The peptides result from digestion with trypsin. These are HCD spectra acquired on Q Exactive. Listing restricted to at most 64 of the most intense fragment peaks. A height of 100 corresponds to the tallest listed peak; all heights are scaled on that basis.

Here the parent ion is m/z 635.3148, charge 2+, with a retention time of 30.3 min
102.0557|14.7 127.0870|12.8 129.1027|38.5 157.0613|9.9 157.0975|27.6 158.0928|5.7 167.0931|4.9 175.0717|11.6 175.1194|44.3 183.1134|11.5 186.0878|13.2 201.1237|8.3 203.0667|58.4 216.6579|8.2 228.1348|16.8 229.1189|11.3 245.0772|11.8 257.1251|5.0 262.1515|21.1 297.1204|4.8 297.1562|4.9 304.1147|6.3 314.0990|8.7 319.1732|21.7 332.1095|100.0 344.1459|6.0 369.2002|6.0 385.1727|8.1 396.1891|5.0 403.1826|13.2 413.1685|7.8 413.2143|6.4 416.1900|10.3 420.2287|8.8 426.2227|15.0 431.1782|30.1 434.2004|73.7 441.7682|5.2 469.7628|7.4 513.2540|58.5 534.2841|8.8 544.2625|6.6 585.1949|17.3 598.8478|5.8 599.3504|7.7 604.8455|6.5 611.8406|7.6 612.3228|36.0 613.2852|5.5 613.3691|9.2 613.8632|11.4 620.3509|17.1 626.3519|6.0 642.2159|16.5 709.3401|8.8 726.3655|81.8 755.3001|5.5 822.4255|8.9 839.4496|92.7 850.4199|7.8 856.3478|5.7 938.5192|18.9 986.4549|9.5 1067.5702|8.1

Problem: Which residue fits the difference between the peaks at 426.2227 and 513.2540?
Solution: A gap of 87.0313 fits serine (S), residue mass 87.0320.

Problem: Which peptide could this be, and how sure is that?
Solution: SDEVLNVSGH[+57.0215]R - 0.90

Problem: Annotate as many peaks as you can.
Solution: [(175.1194, "y1"), (369.2002, "y2"), (426.2227, "y3"), (513.2540, "y4"), (612.3228, "y5"), (726.3655, "y6"), (839.4496, "y7"), (420.2287, "y7++"), (938.5192, "y8"), (469.7628, "y8++"), (1067.5702, "y9"), (534.2841, "y9++"), (203.0667, "b2"), (332.1095, "b3"), (431.1782, "b4"), (544.2625, "b5"), (158.0928, "y1-NH3"), (709.3401, "y6-NH3"), (822.4255, "y7-NH3"), (314.0990, "b3-H2O"), (413.1685, "b4-H2O"), (175.0717, "a2"), (304.1147, "a3"), (403.1826, "a4"), (201.1237, "int(EV-CO)"), (228.1348, "int(LN)"), (229.1189, "int(EV)"), (245.0772, "int(DE)"), (344.1459, "int(DEV)"), (102.0557, "E immonium")]

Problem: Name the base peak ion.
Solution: What appears at m/z 332.1095 is b3, namely the first 3 residues (SDE), charge 1+.

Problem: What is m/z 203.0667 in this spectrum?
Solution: Identity of m/z 203.0667: b2 - the first 2 residues (SD), charge 1+.